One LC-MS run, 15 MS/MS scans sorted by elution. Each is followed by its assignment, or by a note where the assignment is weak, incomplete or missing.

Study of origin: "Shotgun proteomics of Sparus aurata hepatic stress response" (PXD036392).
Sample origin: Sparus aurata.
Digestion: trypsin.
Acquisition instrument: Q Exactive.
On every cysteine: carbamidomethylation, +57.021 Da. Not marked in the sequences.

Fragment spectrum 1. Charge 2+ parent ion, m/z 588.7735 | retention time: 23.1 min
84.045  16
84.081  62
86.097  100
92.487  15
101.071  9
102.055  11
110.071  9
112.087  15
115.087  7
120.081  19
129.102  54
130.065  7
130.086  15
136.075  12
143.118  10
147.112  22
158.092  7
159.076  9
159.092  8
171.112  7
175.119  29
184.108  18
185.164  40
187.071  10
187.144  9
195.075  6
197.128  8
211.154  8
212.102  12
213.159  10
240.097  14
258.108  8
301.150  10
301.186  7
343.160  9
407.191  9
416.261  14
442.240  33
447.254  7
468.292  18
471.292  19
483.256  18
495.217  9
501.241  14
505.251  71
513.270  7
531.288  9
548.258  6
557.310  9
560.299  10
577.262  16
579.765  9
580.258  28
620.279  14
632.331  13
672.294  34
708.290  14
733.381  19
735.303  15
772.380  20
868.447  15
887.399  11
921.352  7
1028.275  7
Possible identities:
  RVADDDWGSR: 99%
Fragment ions: 112.09 is imm(R-NH3), 158.09 is y1-NH3, 159.09 is imm(W), 175.12 is y1, 442.24 is b4, 505.25 is y4, 579.77 is precursor-H2O^2+, 580.26 is precursor-NH3^2+, 620.28 is y5, 672.29 is b6, 735.30 is y6

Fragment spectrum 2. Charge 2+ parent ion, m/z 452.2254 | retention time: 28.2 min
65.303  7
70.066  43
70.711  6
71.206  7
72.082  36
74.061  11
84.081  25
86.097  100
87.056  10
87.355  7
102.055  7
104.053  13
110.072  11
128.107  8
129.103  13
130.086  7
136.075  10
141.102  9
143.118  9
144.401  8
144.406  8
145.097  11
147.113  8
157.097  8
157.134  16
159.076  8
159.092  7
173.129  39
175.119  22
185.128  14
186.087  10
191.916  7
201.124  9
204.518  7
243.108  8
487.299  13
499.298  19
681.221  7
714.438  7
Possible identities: unidentified

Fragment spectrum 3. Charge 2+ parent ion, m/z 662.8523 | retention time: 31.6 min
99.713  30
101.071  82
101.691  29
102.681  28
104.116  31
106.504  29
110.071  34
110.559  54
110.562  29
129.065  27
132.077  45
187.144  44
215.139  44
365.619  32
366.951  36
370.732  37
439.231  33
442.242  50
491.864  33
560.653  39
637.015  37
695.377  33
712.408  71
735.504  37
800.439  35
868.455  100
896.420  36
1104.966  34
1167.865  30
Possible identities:
  TLIESADVVYSK: 45%
Fragment ions: 187.14 is a2, 215.14 is b2, 868.46 is y8

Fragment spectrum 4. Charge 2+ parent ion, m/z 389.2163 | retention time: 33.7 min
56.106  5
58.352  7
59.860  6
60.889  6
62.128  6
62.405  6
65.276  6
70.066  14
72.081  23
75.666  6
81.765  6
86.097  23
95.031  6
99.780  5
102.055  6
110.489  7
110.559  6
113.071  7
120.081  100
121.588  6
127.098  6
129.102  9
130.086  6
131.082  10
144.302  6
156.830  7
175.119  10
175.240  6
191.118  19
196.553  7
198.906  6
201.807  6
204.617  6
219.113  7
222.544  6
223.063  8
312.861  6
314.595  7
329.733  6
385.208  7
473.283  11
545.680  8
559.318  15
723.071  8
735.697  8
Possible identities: unassigned

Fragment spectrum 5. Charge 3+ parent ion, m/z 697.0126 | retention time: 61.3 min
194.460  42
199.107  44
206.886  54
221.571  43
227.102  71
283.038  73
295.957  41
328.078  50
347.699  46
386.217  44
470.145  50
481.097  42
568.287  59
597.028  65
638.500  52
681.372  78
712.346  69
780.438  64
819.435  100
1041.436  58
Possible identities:
  LPHGYIVPEQDQYATETK: 60%
Fragment ions: 568.29 is b5, 681.37 is b6, 712.35 is y6, 780.44 is b7

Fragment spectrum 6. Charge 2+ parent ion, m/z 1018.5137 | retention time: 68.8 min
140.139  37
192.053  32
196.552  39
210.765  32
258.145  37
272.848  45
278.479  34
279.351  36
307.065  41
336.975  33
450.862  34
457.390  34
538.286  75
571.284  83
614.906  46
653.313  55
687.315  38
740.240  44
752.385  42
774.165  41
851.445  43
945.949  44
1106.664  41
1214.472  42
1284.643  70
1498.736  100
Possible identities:
  LRGEDDKEELVVDYVEK: 90%
Fragment ions: 258.15 is y2-H2O, 538.29 is y4, 571.28 is b5, 653.31 is y5, 752.39 is y6, 851.45 is y7, 1284.64 is b11, 1498.74 is b13

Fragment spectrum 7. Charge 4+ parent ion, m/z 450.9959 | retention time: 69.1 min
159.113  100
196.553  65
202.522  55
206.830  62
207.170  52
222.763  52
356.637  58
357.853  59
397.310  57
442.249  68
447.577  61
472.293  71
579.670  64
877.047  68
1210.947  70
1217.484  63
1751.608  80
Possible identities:
  GGGAGRRASLHHTASPLR: 40%
Fragment ions: 442.25 is b10^2+, 472.29 is y4

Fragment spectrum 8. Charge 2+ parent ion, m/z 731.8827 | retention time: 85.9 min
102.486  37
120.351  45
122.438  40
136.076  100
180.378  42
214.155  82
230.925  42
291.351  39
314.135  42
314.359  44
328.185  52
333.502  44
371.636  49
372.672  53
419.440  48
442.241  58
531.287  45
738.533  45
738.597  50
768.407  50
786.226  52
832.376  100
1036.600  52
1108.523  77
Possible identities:
  QILYIADDNEIR: 45%
Fragment ions: 136.08 is imm(Y), 214.16 is a2, 531.29 is y4, 832.38 is y7, 1108.52 is y9

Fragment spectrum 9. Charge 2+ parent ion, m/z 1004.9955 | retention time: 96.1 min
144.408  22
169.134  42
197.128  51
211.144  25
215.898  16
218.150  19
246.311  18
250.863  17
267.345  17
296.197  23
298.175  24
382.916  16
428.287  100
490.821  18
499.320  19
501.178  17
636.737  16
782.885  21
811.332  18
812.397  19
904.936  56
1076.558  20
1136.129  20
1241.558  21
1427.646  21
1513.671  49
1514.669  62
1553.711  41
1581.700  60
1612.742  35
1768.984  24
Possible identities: unassigned

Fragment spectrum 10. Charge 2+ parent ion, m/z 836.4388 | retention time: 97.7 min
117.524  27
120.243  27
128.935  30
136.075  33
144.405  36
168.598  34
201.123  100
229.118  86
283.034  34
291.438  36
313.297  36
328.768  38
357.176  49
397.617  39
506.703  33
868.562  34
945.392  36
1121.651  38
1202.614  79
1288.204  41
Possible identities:
  DIQLSLQEFQHVSK: 60%
Fragment ions: 201.12 is a2, 229.12 is b2, 357.18 is b3, 1202.61 is b10

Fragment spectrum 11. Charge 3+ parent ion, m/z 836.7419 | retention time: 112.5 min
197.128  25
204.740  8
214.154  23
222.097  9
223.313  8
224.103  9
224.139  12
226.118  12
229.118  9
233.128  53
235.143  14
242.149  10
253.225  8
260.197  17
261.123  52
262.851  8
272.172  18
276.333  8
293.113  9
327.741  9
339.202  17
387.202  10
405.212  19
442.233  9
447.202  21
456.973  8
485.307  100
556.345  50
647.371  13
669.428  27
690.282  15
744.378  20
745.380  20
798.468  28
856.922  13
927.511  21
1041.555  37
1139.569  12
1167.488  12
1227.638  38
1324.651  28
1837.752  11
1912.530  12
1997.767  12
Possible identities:
  QLYVYEGPSFGQTTTYHEFLK: 90%
Fragment ions: 214.15 is a2, 224.14 is b2-H2O, 242.15 is b2, 260.20 is y2, 387.20 is b3-H2O, 405.21 is b3, 856.92 is y15^2+, 1139.57 is y9, 1324.65 is y11
Probable co-eluting peptide: ALPYWNEEIAPQIK (2+, m/z 836.44): 485.31 is y4, 556.35 is y5, 669.43 is y6, 798.47 is y7, 927.51 is y8, 1041.56 is y9, 1227.64 is y10

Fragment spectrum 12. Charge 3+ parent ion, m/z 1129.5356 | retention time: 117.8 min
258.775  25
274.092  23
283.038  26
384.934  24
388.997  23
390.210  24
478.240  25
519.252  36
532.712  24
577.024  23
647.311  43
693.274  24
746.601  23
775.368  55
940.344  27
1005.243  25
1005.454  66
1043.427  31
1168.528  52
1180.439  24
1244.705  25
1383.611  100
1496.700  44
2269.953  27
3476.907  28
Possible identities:
  SSFRPSPFNDQEQVGTLLSQYTEQQESQR: 90%
Fragment ions: 390.21 is y3, 478.24 is b4, 519.25 is y4, 647.31 is y5, 775.37 is y6, 1005.45 is y8, 1168.53 is y9, 1383.61 is y11, 1496.70 is y12

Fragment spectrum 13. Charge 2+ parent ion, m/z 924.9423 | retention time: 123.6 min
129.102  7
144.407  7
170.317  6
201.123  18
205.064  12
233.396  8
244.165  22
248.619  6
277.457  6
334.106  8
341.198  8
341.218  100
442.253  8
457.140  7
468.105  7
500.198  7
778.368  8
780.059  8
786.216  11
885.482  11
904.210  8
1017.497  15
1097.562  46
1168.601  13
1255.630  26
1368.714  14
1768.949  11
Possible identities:
  GM[+15.9949]EFLSAPDTYYVALR: 90%
Fragment ions: 205.06 is b2, 334.11 is b3, 885.48 is y7, 1097.56 is y9, 1168.60 is y10, 1255.63 is y11, 1368.71 is y12

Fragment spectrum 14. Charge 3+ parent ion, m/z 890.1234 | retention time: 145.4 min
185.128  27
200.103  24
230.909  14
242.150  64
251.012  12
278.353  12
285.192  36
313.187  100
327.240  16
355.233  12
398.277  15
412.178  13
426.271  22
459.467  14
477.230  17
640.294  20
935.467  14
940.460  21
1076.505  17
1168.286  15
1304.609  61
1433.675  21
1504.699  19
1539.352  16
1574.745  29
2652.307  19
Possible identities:
  AIGAIIGAAVADAAAQPMHWIYSQDK: 90%
Fragment ions: 185.13 is b2, 200.10 is internal AQ, 242.15 is b3, 285.19 is a4, 313.19 is b4, 355.23 is internal IGAI, 398.28 is a5, 426.27 is b5, 477.23 is y4, 640.29 is y5, 1304.61 is y10, 1574.75 is y13

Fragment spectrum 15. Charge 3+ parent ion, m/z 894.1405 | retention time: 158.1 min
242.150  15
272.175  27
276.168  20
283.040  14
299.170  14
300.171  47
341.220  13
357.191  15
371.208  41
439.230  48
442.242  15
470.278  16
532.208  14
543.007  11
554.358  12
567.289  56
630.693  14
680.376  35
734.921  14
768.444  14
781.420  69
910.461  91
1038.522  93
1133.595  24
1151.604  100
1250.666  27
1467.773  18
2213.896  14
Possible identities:
  LWAVANILTTMDTVIQETIQYTR: 99%
Fragment ions: 242.15 is internal IQ, 272.18 is a2, 276.17 is y2, 299.17 is internal ANI, 300.17 is b2, 341.22 is internal NIL, 357.19 is internal WAV, 371.21 is b3, 439.23 is y3, 470.28 is b4, 567.29 is y4, 680.38 is y5, 768.44 is b7, 781.42 is y6, 910.46 is y7, 1038.52 is y8, 1133.60 is y9-H2O, 1151.60 is y9, 1250.67 is y10